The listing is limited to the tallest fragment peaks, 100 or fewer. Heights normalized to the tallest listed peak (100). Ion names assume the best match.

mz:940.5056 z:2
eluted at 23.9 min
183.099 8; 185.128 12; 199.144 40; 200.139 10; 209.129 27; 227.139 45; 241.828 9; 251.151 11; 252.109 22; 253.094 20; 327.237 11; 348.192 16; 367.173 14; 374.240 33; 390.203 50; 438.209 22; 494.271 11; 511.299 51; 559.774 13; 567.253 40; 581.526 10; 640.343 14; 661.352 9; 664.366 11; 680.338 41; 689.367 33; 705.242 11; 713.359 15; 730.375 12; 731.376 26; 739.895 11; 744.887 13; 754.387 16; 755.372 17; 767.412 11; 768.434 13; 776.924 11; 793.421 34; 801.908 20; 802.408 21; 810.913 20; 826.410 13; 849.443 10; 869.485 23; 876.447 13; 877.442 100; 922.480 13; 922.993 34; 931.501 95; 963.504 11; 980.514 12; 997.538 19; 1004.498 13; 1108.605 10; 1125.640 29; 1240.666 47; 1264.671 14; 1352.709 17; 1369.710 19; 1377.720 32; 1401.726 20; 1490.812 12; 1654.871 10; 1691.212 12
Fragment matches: 374.240 = y3 | 511.299 = y4 | 768.434 = y7 | 869.485 = y8 | 997.538 = y9 | 1125.640 = y10 | 1240.666 = y11 | 1377.720 = y12 | 689.367 = y12^2 | 1490.812 = y13 | 227.139 = b2 | 390.203 = b3 | 640.343 = b5 | 755.372 = b6 | 1369.710 = b12 | 810.913 = b14^2 | 494.271 = y4-NH3 | 980.514 = y9-NH3 | 1108.605 = y10-NH3 | 209.129 = b2-H2O | 744.887 = b13-H2O^2 | 801.908 = b14-H2O^2 | 199.144 = a2 | 931.501 = precursor-H2O^2 | 251.151 = int LH | 252.109 = int HN | 253.094 = int HD | 802.408 = b14-H2O^2 isotope
Proposed sequence: (ac)-AIYLHDKQTGTVHNLK - good, 85%
Modified residues: acetylation on the N-terminus
Mass error: +0.8 ppm
Explained intensity: 54%
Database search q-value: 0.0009

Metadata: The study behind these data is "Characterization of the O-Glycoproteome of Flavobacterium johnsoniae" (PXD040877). Species sampled: Flavobacterium johnsoniae UW101. Sample details: strain: UW101; extract: SDS-PAGE gel bands, trypsin digest. Protein digestion was performed with trypsin. Source instrument: Orbitrap Fusion Lumos.